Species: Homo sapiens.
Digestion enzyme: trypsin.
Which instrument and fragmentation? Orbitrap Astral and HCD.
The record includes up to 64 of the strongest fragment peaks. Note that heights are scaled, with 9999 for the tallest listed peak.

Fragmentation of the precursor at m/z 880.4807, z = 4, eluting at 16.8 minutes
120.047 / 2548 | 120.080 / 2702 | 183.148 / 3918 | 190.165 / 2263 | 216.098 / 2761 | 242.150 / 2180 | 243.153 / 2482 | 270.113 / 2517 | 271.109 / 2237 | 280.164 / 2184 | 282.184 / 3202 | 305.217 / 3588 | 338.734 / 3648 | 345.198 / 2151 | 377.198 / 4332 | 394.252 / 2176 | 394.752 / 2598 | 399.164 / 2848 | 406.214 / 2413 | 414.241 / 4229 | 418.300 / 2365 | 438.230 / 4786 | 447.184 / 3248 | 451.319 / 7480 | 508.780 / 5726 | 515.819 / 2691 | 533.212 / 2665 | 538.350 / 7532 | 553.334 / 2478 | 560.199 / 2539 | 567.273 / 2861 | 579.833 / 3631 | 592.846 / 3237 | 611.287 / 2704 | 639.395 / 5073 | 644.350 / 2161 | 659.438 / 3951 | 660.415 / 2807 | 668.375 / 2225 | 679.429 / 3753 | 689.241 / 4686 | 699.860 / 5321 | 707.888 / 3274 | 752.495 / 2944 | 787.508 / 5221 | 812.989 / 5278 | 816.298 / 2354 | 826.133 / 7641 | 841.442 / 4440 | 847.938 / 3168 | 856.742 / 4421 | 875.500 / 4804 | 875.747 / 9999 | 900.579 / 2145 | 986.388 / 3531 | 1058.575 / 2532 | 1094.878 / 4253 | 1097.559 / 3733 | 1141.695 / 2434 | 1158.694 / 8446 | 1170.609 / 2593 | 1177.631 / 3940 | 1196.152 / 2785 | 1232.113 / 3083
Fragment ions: 451.319 (y1 +K(+304.21)) | 538.350 (y2 +S) | 639.395 (y3 +T) | 752.495 (y4 +L) | 418.300 (b1 +(+304.21)-I) | 659.438 (b3 +LQ) | 787.508 (b4 +Q) | 900.579 (b5 +I)
Match: (+304.21)-ILQQIEEPLALASGALPDWC(+57.02)EQLTSK(+304.21), 0.90
Elemental formula: C145[13C]14H258N34[15N]4O48S
Intensity explained: 16%
Stretches of unproven order: L2-Q3, E6-Q22